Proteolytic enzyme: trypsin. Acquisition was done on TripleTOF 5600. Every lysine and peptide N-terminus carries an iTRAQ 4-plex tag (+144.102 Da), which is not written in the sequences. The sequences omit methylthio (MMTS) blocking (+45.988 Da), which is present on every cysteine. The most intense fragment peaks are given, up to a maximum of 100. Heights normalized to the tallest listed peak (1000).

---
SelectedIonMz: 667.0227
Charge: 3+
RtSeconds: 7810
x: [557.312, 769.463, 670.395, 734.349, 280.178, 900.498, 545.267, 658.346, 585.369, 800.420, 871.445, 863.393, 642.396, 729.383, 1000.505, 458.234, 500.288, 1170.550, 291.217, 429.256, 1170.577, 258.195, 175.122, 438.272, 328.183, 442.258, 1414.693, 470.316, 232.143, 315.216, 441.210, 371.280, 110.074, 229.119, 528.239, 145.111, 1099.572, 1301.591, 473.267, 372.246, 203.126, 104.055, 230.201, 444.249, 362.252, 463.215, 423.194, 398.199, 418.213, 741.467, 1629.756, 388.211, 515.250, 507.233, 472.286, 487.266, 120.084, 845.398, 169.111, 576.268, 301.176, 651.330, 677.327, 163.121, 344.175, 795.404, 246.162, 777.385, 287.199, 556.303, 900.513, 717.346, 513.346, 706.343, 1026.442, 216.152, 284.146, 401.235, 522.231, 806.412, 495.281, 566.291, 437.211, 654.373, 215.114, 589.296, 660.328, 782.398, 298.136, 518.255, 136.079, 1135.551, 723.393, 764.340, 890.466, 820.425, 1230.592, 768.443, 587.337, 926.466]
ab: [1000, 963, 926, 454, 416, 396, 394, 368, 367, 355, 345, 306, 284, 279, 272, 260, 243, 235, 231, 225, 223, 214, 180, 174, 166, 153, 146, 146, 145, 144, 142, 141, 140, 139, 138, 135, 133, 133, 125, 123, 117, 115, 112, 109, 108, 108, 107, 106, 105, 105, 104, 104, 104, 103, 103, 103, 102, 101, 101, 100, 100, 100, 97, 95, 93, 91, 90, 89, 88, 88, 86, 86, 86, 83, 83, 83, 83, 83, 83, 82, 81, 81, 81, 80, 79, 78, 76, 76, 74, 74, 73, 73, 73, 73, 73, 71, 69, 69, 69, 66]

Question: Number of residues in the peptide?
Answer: It has 20 residues.

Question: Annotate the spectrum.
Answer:
104.06: imm(M)
175.12: y1+
215.11: y2-NH3+
232.14: y2+
315.22: b2+
429.26: b4+
441.21: y4-NH3+
458.23: y4+
500.29: b5+
528.24: y5-NH3+
545.27: y5+
557.31: b6+
658.35: y6+
670.40: b7+
729.38: y7+
741.47: a8+
769.46: b8+
800.42: y8+
900.51: b9+
1000.51: y10+
1099.57: y11+
1230.59: y12+

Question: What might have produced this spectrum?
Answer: AVGGAGLVMVEAAAISPEGR (confidence 99%)

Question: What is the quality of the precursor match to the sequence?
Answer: Theoretical m/z 667.0303; mass error -11.4 ppm.